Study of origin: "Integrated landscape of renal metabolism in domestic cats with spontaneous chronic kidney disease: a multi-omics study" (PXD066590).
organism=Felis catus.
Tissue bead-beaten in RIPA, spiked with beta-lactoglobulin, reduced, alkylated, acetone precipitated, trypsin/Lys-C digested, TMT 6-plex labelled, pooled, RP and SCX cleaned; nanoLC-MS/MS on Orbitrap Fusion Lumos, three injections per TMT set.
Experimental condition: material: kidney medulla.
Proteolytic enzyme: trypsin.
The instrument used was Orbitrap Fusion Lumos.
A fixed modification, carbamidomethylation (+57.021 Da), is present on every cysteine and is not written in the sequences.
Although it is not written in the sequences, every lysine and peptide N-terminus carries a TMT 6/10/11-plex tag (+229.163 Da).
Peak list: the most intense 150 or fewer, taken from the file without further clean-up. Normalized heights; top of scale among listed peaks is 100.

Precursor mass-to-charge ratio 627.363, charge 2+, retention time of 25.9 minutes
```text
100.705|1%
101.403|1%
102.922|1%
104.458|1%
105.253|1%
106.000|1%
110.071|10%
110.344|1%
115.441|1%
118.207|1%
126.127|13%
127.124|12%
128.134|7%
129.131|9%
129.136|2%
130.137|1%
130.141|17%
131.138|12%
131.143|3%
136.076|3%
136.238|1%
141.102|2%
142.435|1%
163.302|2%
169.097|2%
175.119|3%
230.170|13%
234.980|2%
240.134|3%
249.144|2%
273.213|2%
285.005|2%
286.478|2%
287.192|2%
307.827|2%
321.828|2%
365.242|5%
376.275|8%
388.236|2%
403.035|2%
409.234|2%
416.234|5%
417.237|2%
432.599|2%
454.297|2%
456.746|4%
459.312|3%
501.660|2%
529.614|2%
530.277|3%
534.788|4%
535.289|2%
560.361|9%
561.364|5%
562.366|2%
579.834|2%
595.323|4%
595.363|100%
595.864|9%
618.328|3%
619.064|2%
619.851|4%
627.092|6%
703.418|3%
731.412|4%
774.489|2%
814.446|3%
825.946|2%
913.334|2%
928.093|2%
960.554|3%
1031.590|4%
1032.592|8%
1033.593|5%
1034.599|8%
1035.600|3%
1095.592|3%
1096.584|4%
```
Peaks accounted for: y1 376.275; b1 287.192; b2 416.234; b4 618.328; b5 731.412; y2-CH4SO 459.312; y5-CH4SO 774.489; b6-CH4SO 814.446; a2 388.236; a5 703.418; parent-CH4SO²⁺ 595.363; whole tag 230.170; reporter ion 126.127; reporter ion 127.124; reporter ion 128.134; reporter ion 129.131; reporter ion 129.136; reporter ion 130.137; reporter ion 130.141; reporter ion 131.138; reporter ion 131.143; b2 isotope 417.237; parent-CH4SO²⁺ isotope 595.864
Likeliest peptide: GETTLM[Oxidation]K
Confidence: fairly high
Theoretical neutral mass: 1252.7103 Da | Organism: Felis catus | Measured neutral mass: 1252.711 Da